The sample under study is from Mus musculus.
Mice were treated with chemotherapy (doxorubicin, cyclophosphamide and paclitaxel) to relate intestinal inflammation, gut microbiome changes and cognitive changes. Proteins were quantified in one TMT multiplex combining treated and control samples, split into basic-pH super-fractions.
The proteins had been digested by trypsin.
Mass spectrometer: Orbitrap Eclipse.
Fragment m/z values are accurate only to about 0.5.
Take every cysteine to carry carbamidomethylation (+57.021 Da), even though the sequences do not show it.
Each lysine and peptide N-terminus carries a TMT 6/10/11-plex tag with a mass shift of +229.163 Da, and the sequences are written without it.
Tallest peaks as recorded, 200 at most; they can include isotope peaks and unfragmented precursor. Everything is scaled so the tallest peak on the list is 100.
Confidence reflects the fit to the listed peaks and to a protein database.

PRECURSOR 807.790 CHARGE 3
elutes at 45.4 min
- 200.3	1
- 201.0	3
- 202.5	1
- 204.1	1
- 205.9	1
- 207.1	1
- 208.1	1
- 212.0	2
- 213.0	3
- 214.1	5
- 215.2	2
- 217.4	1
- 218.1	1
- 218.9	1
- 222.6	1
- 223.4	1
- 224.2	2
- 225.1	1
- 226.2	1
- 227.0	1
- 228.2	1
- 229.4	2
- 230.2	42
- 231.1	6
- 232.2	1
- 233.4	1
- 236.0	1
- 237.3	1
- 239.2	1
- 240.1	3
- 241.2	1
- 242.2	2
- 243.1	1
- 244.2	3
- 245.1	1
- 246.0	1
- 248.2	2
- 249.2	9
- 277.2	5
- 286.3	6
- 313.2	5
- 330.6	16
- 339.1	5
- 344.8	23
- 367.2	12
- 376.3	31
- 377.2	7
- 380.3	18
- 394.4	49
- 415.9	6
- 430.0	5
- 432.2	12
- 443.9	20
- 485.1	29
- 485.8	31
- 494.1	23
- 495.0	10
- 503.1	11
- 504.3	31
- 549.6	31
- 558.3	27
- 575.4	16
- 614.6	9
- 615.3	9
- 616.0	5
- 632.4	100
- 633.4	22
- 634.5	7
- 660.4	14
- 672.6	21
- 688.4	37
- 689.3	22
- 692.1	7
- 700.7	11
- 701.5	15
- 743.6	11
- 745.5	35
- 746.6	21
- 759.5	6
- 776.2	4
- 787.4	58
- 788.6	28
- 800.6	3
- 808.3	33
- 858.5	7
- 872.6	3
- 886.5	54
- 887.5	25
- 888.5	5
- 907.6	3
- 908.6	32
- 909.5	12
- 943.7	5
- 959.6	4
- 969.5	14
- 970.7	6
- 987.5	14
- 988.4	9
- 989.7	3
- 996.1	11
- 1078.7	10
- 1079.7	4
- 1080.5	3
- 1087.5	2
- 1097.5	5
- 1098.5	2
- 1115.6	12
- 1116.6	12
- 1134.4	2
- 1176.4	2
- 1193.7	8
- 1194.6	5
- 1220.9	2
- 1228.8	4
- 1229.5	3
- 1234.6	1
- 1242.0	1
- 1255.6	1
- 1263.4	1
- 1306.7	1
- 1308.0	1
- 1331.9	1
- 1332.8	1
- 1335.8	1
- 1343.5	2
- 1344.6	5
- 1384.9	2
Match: HTGYVVTQLDGLYLGAQK (prob. 0.99)
Elemental formula: C105[13C]8H179N25[15N]2O31
Intensity explained: 61%
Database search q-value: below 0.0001
Protein match: Phospholipase B-like 1 (Plbd1, Q8VCI0)
Precursor neutral mass: 2420.348 Da
Order not shown by the fragments: T2-Y4
Identified fragments:
| m/z | ion |
|---|---|
| 344.8 | b_4++ |
| 367.2 | b_1 |
| 376.3 | y_1 |
| 377.2 | y_1 13C |
| 394.4 | b_5++ |
| 443.9 | b_6++ |
| 494.1 | b_7++ |
| 504.3 | y_2 |
| 558.3 | y_3-NH3 or b_8++ |
| 575.4 | y_3 |
| 615.3 | b_9++ or y_4-NH3 |
| 632.4 | y_4 |
| 633.4 | y_4 13C |
| 672.6 | b_10++ |
| 688.4 | b_4 |
| 700.7 | b_11++ |
| 745.5 | y_5 |
| 746.6 | y_5 13C |
| 787.4 | b_5 |
| 788.6 | b_5 13C |
| 886.5 | b_6 |
| 887.5 | b_6 13C |
| 908.6 | y_6 |
| 909.5 | y_6 13C |
| 969.5 | b_7-H2O |
| 970.7 | b_7-H2O 13C |
| 987.5 | b_7 |
| 988.4 | b_7 13C |
| 1078.7 | y_8 |
| 1079.7 | y_8 13C |
| 1097.5 | b_8-H2O |
| 1115.6 | b_8 |
| 1193.7 | y_9 |
| 1194.6 | y_9 13C |
| 1228.8 | b_9 |